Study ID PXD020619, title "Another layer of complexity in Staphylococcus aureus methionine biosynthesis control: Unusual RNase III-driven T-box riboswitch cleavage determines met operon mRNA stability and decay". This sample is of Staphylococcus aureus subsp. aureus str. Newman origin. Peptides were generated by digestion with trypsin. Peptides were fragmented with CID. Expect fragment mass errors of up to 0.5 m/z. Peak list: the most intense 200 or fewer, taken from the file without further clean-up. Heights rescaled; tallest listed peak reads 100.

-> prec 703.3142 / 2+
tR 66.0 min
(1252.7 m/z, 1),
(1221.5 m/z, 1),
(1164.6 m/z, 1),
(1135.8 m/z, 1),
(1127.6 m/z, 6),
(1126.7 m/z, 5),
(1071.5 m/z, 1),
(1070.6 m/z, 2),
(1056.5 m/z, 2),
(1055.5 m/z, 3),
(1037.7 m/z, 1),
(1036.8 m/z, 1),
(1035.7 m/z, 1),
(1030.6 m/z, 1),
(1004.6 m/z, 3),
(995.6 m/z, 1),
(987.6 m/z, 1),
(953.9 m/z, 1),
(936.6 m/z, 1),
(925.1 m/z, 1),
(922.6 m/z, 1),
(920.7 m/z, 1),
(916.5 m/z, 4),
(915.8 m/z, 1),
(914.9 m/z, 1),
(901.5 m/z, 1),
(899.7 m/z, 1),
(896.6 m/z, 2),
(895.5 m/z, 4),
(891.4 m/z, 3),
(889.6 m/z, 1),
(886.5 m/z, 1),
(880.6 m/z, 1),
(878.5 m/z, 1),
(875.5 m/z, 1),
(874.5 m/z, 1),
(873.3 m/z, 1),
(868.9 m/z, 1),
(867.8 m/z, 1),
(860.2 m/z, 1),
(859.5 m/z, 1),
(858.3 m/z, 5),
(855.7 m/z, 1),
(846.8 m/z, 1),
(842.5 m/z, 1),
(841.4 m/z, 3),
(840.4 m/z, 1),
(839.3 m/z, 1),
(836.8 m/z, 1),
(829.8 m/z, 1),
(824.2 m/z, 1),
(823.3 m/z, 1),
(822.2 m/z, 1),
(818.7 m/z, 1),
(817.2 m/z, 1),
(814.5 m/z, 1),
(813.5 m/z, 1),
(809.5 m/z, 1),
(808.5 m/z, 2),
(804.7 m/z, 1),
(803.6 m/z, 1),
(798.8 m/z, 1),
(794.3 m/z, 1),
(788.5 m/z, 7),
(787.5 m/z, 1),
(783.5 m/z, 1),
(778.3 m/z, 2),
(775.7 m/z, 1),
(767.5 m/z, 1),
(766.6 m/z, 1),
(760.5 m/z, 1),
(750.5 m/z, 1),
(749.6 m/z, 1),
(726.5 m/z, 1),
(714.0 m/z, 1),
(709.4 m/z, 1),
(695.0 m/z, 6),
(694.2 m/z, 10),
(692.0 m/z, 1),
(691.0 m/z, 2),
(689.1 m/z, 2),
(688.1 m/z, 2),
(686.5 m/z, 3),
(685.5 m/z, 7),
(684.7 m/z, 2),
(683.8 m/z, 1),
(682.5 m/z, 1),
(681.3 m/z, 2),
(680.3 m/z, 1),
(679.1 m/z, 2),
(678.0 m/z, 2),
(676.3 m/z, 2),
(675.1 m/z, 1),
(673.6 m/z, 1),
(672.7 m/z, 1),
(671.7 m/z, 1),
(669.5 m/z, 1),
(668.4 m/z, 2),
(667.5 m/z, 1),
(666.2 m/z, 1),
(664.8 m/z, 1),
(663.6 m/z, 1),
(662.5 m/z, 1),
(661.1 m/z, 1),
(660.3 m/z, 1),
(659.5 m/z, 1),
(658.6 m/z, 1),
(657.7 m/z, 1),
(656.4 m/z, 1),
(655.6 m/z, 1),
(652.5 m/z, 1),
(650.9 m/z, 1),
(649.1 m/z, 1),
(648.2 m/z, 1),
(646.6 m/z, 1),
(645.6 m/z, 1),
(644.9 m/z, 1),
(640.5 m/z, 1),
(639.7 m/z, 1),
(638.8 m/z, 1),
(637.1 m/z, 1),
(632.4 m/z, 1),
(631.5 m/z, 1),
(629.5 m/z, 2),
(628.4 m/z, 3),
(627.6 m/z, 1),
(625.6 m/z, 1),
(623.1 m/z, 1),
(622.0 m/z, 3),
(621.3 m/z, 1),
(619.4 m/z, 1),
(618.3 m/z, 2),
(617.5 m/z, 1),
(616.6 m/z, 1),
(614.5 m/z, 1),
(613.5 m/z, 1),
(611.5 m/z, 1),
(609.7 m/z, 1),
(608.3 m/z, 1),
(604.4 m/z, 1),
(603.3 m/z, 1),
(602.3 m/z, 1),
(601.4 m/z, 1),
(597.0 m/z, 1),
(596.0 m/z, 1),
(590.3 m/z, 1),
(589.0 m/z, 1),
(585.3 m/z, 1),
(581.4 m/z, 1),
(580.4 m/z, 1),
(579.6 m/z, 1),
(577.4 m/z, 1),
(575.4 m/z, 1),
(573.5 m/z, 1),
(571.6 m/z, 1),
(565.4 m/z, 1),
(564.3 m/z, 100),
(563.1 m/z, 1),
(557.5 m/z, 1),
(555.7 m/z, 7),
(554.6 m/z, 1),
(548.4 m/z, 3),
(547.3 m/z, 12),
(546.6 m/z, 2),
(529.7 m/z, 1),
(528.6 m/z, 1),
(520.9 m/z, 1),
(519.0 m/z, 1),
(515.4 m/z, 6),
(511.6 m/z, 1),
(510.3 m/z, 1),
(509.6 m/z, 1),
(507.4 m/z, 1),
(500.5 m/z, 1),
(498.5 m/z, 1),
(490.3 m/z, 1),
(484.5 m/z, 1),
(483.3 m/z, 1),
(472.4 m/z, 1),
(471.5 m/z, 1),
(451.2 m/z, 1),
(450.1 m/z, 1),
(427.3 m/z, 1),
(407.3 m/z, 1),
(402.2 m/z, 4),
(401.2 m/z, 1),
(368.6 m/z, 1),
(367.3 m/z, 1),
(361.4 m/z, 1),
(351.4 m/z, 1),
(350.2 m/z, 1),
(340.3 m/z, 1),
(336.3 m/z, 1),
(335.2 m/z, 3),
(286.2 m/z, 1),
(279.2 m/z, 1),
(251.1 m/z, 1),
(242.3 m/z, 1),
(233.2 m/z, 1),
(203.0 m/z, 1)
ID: YDPNQC(cam)ILC(cam)GR(+10)
Conf.: 0.99
Molecular formula: C51[13C]6H90N14[15N]4O19S2 | Error: -1.1 ppm | Matched intensity: 44% | Cleavages seen: 7 of 10 | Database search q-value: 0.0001 | Source protein: Putative formate dehydrogenase SAV2309 (SAV2309, Q931G2) | Position in protein: 142-152 | Protein's organism: Staphylococcus aureus | Observed mass: 1404.614 Da | Order not shown by the fragments: P3-N4, C9-R11
Fragment ions:
ion	m/z
y9(2+)	564.3
p-H2O(2+)	694.2
y6	788.5
y4	515.4
y9	1127.6
y3	402.2
y7	916.5
b8	1004.6
y5	628.4
b7	891.4
y10(2+)	622.0
b5	618.3
b6	778.3
y5 isotope	629.5
b5 isotope	619.4